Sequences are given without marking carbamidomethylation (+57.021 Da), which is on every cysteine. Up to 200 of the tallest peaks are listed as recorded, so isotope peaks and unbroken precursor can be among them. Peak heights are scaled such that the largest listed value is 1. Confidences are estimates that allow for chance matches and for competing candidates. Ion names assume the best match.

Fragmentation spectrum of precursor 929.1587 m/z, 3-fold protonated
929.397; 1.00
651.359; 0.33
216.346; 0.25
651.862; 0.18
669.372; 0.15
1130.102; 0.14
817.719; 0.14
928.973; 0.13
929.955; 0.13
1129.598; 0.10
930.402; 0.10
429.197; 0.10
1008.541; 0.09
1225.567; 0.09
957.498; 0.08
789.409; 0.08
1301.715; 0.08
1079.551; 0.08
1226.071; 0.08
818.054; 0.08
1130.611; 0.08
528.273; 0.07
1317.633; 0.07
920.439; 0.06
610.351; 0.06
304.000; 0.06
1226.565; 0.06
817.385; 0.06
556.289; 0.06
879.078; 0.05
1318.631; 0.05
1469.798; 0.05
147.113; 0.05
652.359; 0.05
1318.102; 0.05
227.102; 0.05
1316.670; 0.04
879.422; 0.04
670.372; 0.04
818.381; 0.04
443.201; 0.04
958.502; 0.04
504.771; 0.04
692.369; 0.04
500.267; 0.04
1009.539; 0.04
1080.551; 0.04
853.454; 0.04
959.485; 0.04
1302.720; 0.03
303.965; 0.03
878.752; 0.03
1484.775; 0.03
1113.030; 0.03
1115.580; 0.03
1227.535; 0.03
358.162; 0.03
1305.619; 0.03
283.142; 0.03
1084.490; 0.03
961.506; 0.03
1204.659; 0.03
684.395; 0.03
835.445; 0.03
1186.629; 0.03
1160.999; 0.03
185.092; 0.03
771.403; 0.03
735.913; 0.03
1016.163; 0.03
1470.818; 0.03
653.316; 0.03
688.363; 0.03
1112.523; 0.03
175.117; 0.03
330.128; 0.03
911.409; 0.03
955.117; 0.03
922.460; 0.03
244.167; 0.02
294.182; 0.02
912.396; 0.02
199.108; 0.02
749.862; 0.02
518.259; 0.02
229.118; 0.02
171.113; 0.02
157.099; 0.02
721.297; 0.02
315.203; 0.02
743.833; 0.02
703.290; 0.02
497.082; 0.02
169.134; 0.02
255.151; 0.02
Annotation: y1 (147.113); b2 (171.113); int VPP (294.182); y3 (315.203); int AEE (330.128); int EEV (358.162); b4 (429.197); y10++ (504.771); int PPPPE (518.259); b5 (528.273); y6 (610.351); y13++ (651.359); y13++ iso1 (651.862); y13++ iso2 (652.359); y10 (1008.541); y10 iso1 (1009.539); y23++ (1129.598); y23++ iso1 (1130.102); y23++ iso2 (1130.611); y12-H2O (1186.629); y12 (1204.659); y13 (1301.715); y13 iso1 (1302.720); b13 (1316.670); y15 (1469.798); b15 (1484.775)
Match: VAEEVPPPPEGLTPAPPVPEATPPTPAK - very likely, 90%
Chemical formula: C128H201N29O40
Calculated mass: 2784.4586 Da
Backbone bonds with an ion: 10 of 27
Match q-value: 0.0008
Taxon: Bos taurus
Measured neutral mass: 2784.454 Da
Order not fixed by the main ion series: V1-A2, P6-T13, P14-A15, P17-V18, P19-T22, P23-T25, P26-A27

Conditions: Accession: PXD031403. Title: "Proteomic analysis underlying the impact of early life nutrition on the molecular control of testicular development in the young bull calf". The sample analysed here came from Bos taurus. Sample conditions: material: testes parenchyma. The proteins underwent trypsin digestion. Fragmentation was carried out by HCD, with Q Exactive as the instrument.